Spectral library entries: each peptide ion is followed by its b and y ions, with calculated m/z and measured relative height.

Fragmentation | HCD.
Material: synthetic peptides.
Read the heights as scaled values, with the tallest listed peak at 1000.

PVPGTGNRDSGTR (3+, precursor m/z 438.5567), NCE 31
(175.119, 20)(y1) (197.128, 70)(b2) (420.220, 80)(y4) (482.234, 30)(y9(2+)) (510.745, 120)(y10(2+)) (559.271, 1000)(y11(2+)) (608.805, 30)(y12(2+))

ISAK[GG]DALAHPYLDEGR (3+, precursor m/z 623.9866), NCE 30
(175.119, 30)(y1) (201.123, 220)(b2) (232.140, 120)(y2) (361.183, 240)(y3) (425.209, 430)(y7(2+)) (476.210, 80)(y4) (493.738, 130)(y8(2+)) (511.275, 60)(b9(2+)) (514.298, 40)(b4) (529.257, 60)(y9(2+))
(585.799, 70)(y10(2+)) (589.294, 130)(y5) (621.317, 200)(y11(2+)) (629.325, 30)(b5) (678.831, 510)(y12(2+)) (700.362, 50)(b6) (752.357, 130)(y6) (755.388, 20)(b13(2+)) (799.900, 370)(y13(2+)) (813.446, 20)(b7)
(819.910, 20)(b14(2+)) (835.418, 510)(y14(2+)) (849.410, 1000)(y7) (878.934, 810)(y15(2+)) (986.469, 190)(y8) (1021.543, 90)(b9) (1057.506, 100)(y9) (1170.590, 30)(y10) (1241.627, 30)(y11) (1356.654, 30)(y12)

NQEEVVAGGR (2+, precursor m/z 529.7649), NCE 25
(232.140, 20)(y2) (243.109, 600)(b2) (289.162, 210)(y3) (360.199, 380)(y4) (372.151, 190)(b3) (459.267, 490)(y5) (472.743, 90)(y9(2+)) (501.194, 170)(b4) (558.336, 330)(y6) (600.262, 100)(b5)
(687.378, 480)(y7) (699.331, 40)(b6) (770.368, 20)(b7) (816.421, 1000)(y8)

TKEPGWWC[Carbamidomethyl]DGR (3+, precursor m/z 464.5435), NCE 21
(230.150, 100)(b2) (232.140, 120)(y2) (254.103, 130)(y4(2+)) (347.142, 240)(y5(2+)) (347.167, 100)(y3) (350.177, 160)(b6(2+)) (359.193, 110)(b3) (440.182, 50)(y6(2+)) (443.216, 190)(b7(2+)) (468.693, 20)(y7(2+))
(507.198, 1000)(y4) (513.267, 100)(b5) (517.219, 200)(y8(2+)) (523.232, 60)(b8(2+)) (581.740, 60)(y9(2+)) (645.788, 60)(y10(2+)) (693.277, 520)(y5) (699.346, 380)(b6) (879.357, 10)(y6) (885.425, 40)(b7)

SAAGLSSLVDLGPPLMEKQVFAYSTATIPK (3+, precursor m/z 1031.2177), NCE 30
(147.113, 140)(y1) (159.076, 190)(b2) (230.114, 130)(b3) (244.166, 1000)(y2) (287.135, 450)(b4) (357.250, 60)(y3) (400.219, 250)(b5) (458.297, 40)(y4) (487.251, 70)(b6) (529.334, 40)(y5)
(574.283, 50)(b7) (630.382, 40)(y6) (687.367, 50)(b8) (717.414, 130)(y7) (727.406, 30)(y13(2+)) (786.436, 40)(b9) (880.477, 130)(y8) (901.463, 100)(b10) (951.515, 160)(y9) (1011.042, 760)(y18(2+))
(1039.553, 510)(y19(2+)) (1096.095, 250)(y20(2+)) (1098.583, 210)(y10) (1153.609, 400)(y21(2+)) (1197.651, 110)(y11) (1203.143, 410)(y22(2+)) (1259.685, 140)(y23(2+)) (1303.201, 150)(y24(2+)) (1325.710, 110)(y12) (1346.717, 260)(y25(2+))

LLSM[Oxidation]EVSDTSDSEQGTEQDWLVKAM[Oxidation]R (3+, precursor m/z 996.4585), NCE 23
(227.175, 273)(b2) (314.207, 91)(b3) (521.286, 91)(y4) (590.285, 182)(b5) (689.354, 273)(b6) (725.361, 91)(y12(2+)) (776.386, 91)(b7) (897.428, 182)(y15(2+)) (998.457, 182)(y17(2+)) (1048.981, 273)(y18(2+))
(1106.495, 364)(y19(2+)) (1150.011, 1000)(y20(2+)) (1199.545, 364)(y21(2+)) (1264.066, 364)(y22(2+)) (1381.100, 182)(y24(2+))

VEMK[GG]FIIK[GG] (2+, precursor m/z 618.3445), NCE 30
(229.118, 420)(b2) (261.156, 1000)(y1) (360.159, 20)(b3) (374.240, 610)(y2) (487.324, 100)(y3) (504.289, 60)(y6(2+)) (602.297, 90)(b4) (749.365, 120)(b5) (862.449, 230)(b6) (876.530, 130)(y5)
(975.533, 180)(b7) (1007.571, 280)(y6) (1136.613, 50)(y7)

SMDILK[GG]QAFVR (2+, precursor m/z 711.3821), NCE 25
(175.119, 320)(y1) (219.080, 60)(b2) (274.187, 220)(y2) (334.107, 730)(b3) (421.256, 380)(y3) (447.191, 460)(b4) (488.290, 120)(y7(2+)) (492.293, 320)(y4) (544.832, 240)(y8(2+)) (560.275, 260)(b5)
(602.346, 620)(y9(2+)) (620.352, 730)(y5) (667.866, 50)(y10(2+)) (802.413, 240)(b6) (862.489, 1000)(y6) (930.471, 130)(b7) (975.573, 790)(y7) (1001.508, 160)(b8) (1088.657, 160)(y8) (1148.577, 70)(b9)
(1203.684, 250)(y9) (1247.645, 190)(b10)